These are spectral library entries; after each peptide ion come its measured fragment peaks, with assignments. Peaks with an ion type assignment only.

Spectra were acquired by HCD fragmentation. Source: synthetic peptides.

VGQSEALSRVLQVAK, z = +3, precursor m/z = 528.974
129.102 : 575 [a2]
130.086 : 261 [y1-NH3]
147.113 : 530 [y1]
157.097 : 349 [b2]
186.087 : 292 [int GQ]
200.140 : 144 [y2-H2O]
217.082 : 148 [int SE]
218.150 : 672 [y2]
273.119 : 87 [int GQS]
285.155 : 108 [b3]
288.119 : 128 [int SEA]
317.218 : 269 [y3]
428.252 : 94 [y4-NH3]
445.277 : 110 [y4]
450.788 : 154 [y8++]
507.329 : 170 [y9++]
542.846 : 375 [y10++]
607.367 : 241 [y11++]
650.883 : 775 [y12++]
706.401 : 227 [y13-NH3++]
714.912 : 160 [y13++]
734.913 : 227 [y14-NH3++]
743.422 : 999 [y14++]
900.567 : 126 [y8]
1013.643 : 96 [y9]
1268.697 : 91 [b12]
1300.759 : 112 [y12]
Posterior probability: 99%